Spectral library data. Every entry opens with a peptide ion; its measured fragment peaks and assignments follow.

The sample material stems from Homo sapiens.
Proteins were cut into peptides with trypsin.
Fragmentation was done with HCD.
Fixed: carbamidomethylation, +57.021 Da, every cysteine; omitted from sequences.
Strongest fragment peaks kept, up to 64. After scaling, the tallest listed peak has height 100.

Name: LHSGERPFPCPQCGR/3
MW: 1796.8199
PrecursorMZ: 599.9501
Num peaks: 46
110.0717 34 imm. H
166.0612 13
175.1187 2 y1
178.1342 3
211.1469 5
211.1598 4
223.1553 8 a2
225.0982 1 HS internal
234.1238 10
247.1314 1
251.1504 37 b2
258.0976 1
275.1251 4
304.2777 1
338.1829 1 b3
375.1440 1 y3-NH3
394.1742 1
402.2447 3
437.6833 1 y7(2+)
438.1894 1 y7(2+) isotope
515.3302 1
521.2368 1
523.9944 1
531.2345 3
531.4357 3
552.5909 3
556.2493 15
556.4714 2
562.2528 32 y14(3+)
588.2669 6
588.6031 9
589.9274 1
593.9432 18 prec-H2O(3+)
617.2824 8 y5
637.2740 1
637.7965 1 y10(2+)
638.2966 2
660.8201 1
702.3201 1 y11(2+)
730.8296 15 y12(2+)
765.3383 5 y13-H2O(2+)
774.3464 100 y13(2+)
779.3372 2
842.8739 6 y14(2+)
874.3619 3 y7
1118.4812 2 y9
ID confidence: near certain

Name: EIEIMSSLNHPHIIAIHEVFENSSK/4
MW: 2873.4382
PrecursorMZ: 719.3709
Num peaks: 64
101.0714 7
102.0554 18 a1
104.0533 7 imm. M
110.0718 24 imm. H
120.0811 22 imm. F
129.0661 12
129.1025 15 y1-H2O
147.1129 11 y1
185.1650 18
197.1290 41
201.1236 28 SL internal
210.0254 14
215.1392 100 a2
225.1236 24 b2-H2O
229.1183 14 EV internal
237.1229 7
240.0984 7
243.1340 39 b2
304.2767 19
341.1461 5
354.1665 41 b3-H2O
372.1763 17 b3
374.2411 5
399.1898 6
439.2553 14
467.2504 19 b4-H2O
538.7527 18 y9(2+)
539.2559 22 y9(2+) isotope
543.3245 16
623.6736 13
654.8361 5
657.8525 5
658.3441 7
696.0322 7
711.3328 14 y6
724.7088 14 y19(3+)
725.0452 29 y19(3+) isotope
742.4178 7
748.0515 5
753.7237 82 y20(3+)
768.3681 6
790.8987 6
791.7302 14
797.4026 94 y21(3+)
811.4031 5
812.4360 6 y14(2+)
812.9404 15
835.0983 26 y22(3+)
860.9572 34 y15(2+)
872.1010 10
872.4384 19
878.1108 13 y23(3+)
878.4456 29 y23(3+) isotope
929.9796 5
934.5095 5
935.0045 20
939.4396 15 y8
952.5543 18
986.5034 5 y17(2+)
1076.4958 18 y9
1130.0757 5 y20(2+)
1130.5742 16
1195.5959 7 y21(2+)
1196.0917 14 y21(2+) isotope
ID confidence: near certain

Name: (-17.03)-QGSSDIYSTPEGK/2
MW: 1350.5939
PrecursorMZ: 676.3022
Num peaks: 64
102.0549 12 imm. E
110.0710 10
115.0864 6
116.0704 47
120.0805 9
129.0656 9
129.1018 32 y1-H2O
130.0860 13 y1-NH3
133.0428 10
136.0749 16 imm. Y
139.0496 10
141.1012 7
147.0756 7
147.1120 16 y1
157.0602 8
169.0604 4 b2
169.1326 8
173.1277 6
175.1184 14
185.0918 7
186.1232 6 y2-H2O
199.1068 26 TP internal
201.1225 18
204.1335 46 y2
215.0476 7
227.1016 81 PE internal
228.0966 14 a3
232.0746 12
240.1338 12
255.0343 6
256.0917 54 b3
272.0865 10
284.1229 7 PEG internal
297.1184 10
302.1335 7
307.1024 14
315.1641 5 y3-H2O
325.1125 20 b4-H2O
333.1743 7 y3
342.1649 22
343.1223 6 b4
356.1436 35
394.1328 9
394.2078 6
411.1874 16
412.2146 10 y4-H2O
415.1810 8 STPE internal
422.1308 14
430.2281 100 y4
440.1391 66 b5-H2O
458.1494 68 b5
482.2209 6
525.2267 6
526.2486 12
531.2767 18 y5
543.2384 13 a6
571.2346 12 b6
595.2661 8
618.3079 33 y6
650.3027 6
781.3682 55 y7
826.3282 6
894.4435 9 y8
963.4204 7
ID confidence: near certain

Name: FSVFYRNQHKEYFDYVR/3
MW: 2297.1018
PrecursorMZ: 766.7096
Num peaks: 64
110.0718 20 imm. H
120.0811 57 imm. F
129.1025 18
136.0759 7 imm. Y
162.0916 7
175.1192 27 y1
207.1131 24 a2
217.0974 10 b2-H2O
235.1079 29 b2
266.1615 7 HK internal
316.1662 27 b3-H2O
334.1764 8 b3
437.2513 64 y3
537.2870 7
552.2756 13 y4
560.2774 26 y8(2+)
567.7812 4
576.2911 25
580.8023 5
581.2981 6
590.2898 14 b9(2+)
628.8079 14 y9(2+)
645.8261 10 b10-NH3(2+)
654.3361 71 b10(2+)
655.6511 6 y14(3+)
683.3268 7
688.6751 18 y15(3+)
699.3462 27 y5
709.8531 16 b11-H2O(2+)
710.3507 17 b11-NH3(2+)
717.6865 20 y16(3+)
718.8571 31 b11(2+)
760.7069 20 prec-H2O(3+)
761.0368 37 prec-NH3(3+)
800.3977 13
827.4243 5
827.9126 7 y12(2+)
828.4115 9 y12(2+) isotope
846.3931 5
862.4099 66 y6
900.9295 7 y13-NH3(2+)
901.4300 8 y13-NH3(2+) isotope
909.4422 27 y13(2+)
914.4484 7 b7
922.9336 4
931.4391 20 b14(2+)
973.4412 9 y7-H2O
974.4652 19 y14-NH3(2+)
982.9741 58 y14(2+)
991.4531 100 y7
1012.9750 6 b15(2+)
1014.5157 11 a8
1024.0032 5 y15-NH3(2+)
1024.5020 10 b8-H2O
1032.5104 38 y15(2+)
1042.5103 29 b8
1062.5133 6 b16(2+)
1062.9885 5
1067.5131 9 y16-NH3(2+)
1076.0254 28 y16(2+)
1119.5487 42 y8
1151.5732 7 a9
1179.5710 31 b9
1256.6108 6 y9
ID confidence: near certain